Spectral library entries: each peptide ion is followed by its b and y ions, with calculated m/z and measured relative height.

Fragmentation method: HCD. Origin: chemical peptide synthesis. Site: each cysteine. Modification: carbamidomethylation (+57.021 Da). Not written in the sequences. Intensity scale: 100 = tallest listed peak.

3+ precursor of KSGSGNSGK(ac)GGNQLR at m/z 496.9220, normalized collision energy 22
(175.119 5) y1
(265.656 3) y4 2+
(288.203 5) y2
(294.167 3) y5 2+
(309.646 1) b7 2+
(322.677 18) y6 2+
(338.156 1) b8 2+
(407.730 17) y7 2+
(416.262 6) y3
(423.209 24) b9 2+
(436.241 6) y8 2+
(451.720 7) b10 2+
(479.757 6) y9 2+
(530.305 6) y4
(531.252 4) b6
(537.252 3) b12 2+
(587.326 19) y5
(601.281 5) b13 2+
(618.284 5) b7
(644.347 100) y6
(657.823 1) b14 2+
(675.306 14) b8
(680.832 1) y14 2+
(814.453 7) y7
(845.411 11) b9
(871.474 2) y8
(902.433 2) b10

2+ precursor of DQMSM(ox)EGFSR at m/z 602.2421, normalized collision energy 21
(175.119 6) y1
(244.093 100) b2
(262.151 14) y2
(375.133 22) b3
(409.219 4) y3
(462.165 8) b4
(466.241 12) y4
(480.699 14) y8 2+
(544.729 4) y9 2+
(595.283 16) y5
(738.243 4) b6
(742.319 18) y6
(829.351 71) y7
(942.333 8) b8
(960.391 86) y8

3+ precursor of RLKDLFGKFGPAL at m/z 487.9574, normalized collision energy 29
(132.102 100) y1
(203.139 13) y2
(257.161 35) b4 2+
(270.192 10) b2
(313.703 72) b5 2+
(357.213 10) y4
(387.237 27) b6 2+
(398.287 24) b3
(415.748 2) b7 2+
(418.737 15) y8 2+
(475.279 2) y9 2+
(479.795 11) b8 2+
(504.282 11) y5
(513.314 50) b4
(553.329 6) b9 2+
(581.840 24) b10 2+
(626.398 18) b5
(630.367 5) b11 2+
(632.377 7) y6
(665.885 58) b12 2+
(689.398 67) y7
(773.467 5) b6
(830.488 3) b7
(836.466 31) y8
(949.551 2) y9
(958.583 3) b8

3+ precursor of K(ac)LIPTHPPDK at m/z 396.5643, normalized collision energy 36
(147.113 31) y1
(228.626 4) y4 2+
(262.140 15) y2
(284.197 39) b2
(359.193 42) y3
(396.206 15) y7 2+
(397.281 13) b3
(456.245 100) y4
(593.304 10) y5
(694.352 3) y6
(791.405 9) y7

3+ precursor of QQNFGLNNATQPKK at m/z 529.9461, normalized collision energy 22
(147.113 2) y1
(257.124 5) b2
(372.261 7) y3
(393.727 5) y7 2+
(450.749 16) y8 2+
(507.291 9) y9 2+
(535.801 100) y10 2+
(575.257 5) b5
(601.367 14) y5
(609.336 23) y11 2+
(666.357 43) y12 2+
(672.404 5) y6
(688.341 2) b6

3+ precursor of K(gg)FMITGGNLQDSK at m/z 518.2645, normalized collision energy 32
(147.113 10) y1
(234.145 37) y2
(295.661 4) y5 2+
(317.673 1) b4 2+
(349.172 31) y3
(352.682 1) y6 2+
(368.197 5) b5 2+
(381.193 1) y7 2+
(390.214 22) b2
(409.704 2) y8 2+
(425.218 2) b7 2+
(477.230 44) y4
(521.254 100) b3
(538.781 2) b9 2+
(582.290 1) y11 2+
(590.314 40) y5
(634.338 59) b4
(704.357 21) y6
(735.386 10) b5
(761.379 26) y7
(792.407 6) b6
(818.400 69) y8
(849.429 11) b7
(919.448 34) y9
(963.472 11) b8
(1032.532 4) y10

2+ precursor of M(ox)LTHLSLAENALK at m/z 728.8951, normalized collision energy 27
(147.113 33) y1
(260.197 27) y2
(261.127 37) b2
(331.234 10) y3
(362.174 20) b3
(442.239 3) b8 2+
(445.277 20) y4
(499.233 30) b4
(506.760 13) b9 2+
(548.311 67) y10 2+
(563.782 37) b10 2+
(574.320 10) y5
(598.835 67) y11 2+
(599.300 47) b11 2+
(612.317 37) b5
(645.357 27) y6
(655.377 10) y12 2+
(699.349 17) b6
(758.441 20) y7
(812.433 13) b7
(845.473 100) y8
(883.471 17) b8
(958.557 63) y9
(1012.513 23) b9
(1095.616 53) y10
(1126.556 13) b10
(1196.663 30) y11
(1197.593 40) b11
(1310.677 23) b12

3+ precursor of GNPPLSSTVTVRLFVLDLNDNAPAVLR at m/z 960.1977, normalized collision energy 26
(172.072 50) b2
(175.119 25) y1
(555.361 50) y5
(740.441 50) y7
(855.468 25) y8
(969.511 50) y9
(1082.595 50) y10
(1157.150 25) y21 2+
(1197.622 25) y11
(1200.666 50) y22 2+
(1305.734 100) y24 2+

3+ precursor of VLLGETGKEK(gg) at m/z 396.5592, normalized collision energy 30
(213.160 70) b2
(259.650 3) y3 2+
(261.156 10) y1
(338.685 7) y5 2+
(390.198 11) y2
(403.206 6) y6 2+
(518.293 32) y3
(575.315 43) y4
(676.362 71) y5
(805.405 53) y6
(862.427 100) y7
(975.511 7) y8

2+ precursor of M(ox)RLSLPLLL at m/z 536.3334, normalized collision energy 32
(132.102 6) y1
(245.186 20) y2
(309.176 2) b5 2+
(357.702 29) b6 2+
(414.244 5) b7 2+
(455.323 4) y4
(470.786 2) b8 2+
(504.260 3) b4
(617.344 61) b5
(714.397 1) b6
(827.481 100) b7
(940.565 9) b8

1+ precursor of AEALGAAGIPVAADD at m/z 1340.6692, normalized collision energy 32
(201.087 11) b2
(249.072 19) y2
(272.124 25) b3
(320.109 3) y3
(385.208 6) b4
(391.146 17) y4
(442.230 16) b5
(490.214 3) y5
(513.267 22) b6
(584.304 11) b7
(587.267 100) y6
(641.325 43) b8
(700.351 4) y7
(754.409 7) b9
(851.462 1) b10